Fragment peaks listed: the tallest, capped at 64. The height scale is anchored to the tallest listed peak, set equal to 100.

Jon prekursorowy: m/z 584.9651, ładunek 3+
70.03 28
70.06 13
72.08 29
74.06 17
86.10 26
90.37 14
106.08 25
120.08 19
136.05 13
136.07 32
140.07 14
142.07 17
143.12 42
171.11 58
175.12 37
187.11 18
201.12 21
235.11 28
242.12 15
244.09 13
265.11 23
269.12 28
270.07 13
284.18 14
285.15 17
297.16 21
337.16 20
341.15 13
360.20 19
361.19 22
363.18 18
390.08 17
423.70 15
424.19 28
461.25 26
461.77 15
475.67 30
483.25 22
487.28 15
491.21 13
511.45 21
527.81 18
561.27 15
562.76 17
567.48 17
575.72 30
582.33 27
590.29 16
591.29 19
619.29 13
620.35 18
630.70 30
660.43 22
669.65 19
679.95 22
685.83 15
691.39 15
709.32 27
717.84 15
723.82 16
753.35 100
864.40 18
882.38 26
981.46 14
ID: GITINTATVEYETANR [99%]
Modifications: none | Chemical formula: C74H121N21O28 | Mass error: +2.6 ppm | Bonds covered: 8 of 15 | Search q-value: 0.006 | From protein: Elongation factor Tu (L484_001831, W9S434) | Position in protein: 132-147 | Observed mass: 1751.873 Da
Peak assignments:
70.03 28 "n/a"
70.06 13 "n/a"
72.08 29 "imm V"
74.06 17 "imm T"
86.10 26 "imm L/I"
90.37 14 "n/a"
106.08 25 "n/a"
120.08 19 "n/a"
136.05 13 "n/a"
136.07 32 "n/a"
140.07 14 "n/a"
142.07 17 "n/a"
143.12 42 "a_2+"
171.11 58 "b_2+"
175.12 37 "y_1+"
187.11 18 "n/a"
201.12 21 "n/a"
235.11 28 "n/a"
242.12 15 "n/a"
244.09 13 "n/a"
265.11 23 "n/a"
269.12 28 "n/a"
270.07 13 "n/a"
284.18 14 "n/a"
285.15 17 "n/a"
297.16 21 "n/a"
337.16 20 "n/a"
341.15 13 "n/a"
360.20 19 "y_3+"
361.19 22 "n/a"
363.18 18 "n/a"
390.08 17 "n/a"
423.70 15 "n/a"
424.19 28 "n/a"
461.25 26 "y_4+"
461.77 15 "n/a"
475.67 30 "n/a"
483.25 22 "n/a"
487.28 15 "n/a"
491.21 13 "n/a"
511.45 21 "n/a"
527.81 18 "n/a"
561.27 15 "n/a"
562.76 17 "n/a"
567.48 17 "n/a"
575.72 30 "n/a"
582.33 27 "b_6-H2O+"
590.29 16 "y_5+"
591.29 19 "n/a"
619.29 13 "y_11-NH3++"
620.35 18 "n/a"
630.70 30 "n/a"
660.43 22 "n/a"
669.65 19 "n/a"
679.95 22 "n/a"
685.83 15 "n/a"
691.39 15 "n/a"
709.32 27 "n/a"
717.84 15 "n/a"
723.82 16 "n/a"
753.35 100 "y_6+"
864.40 18 "y_7-H2O+"
882.38 26 "y_7+"
981.46 14 "y_8+"

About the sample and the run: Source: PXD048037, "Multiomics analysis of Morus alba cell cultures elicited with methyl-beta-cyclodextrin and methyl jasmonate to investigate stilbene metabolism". The specimen is from Morus alba. The sample: material: suspension culture cells; extract: total protein, phenol extraction, tryptic digest. Proteins were cut into peptides with trypsin. Measured on 6550 iFunnel Q-TOF LC/MS (CID).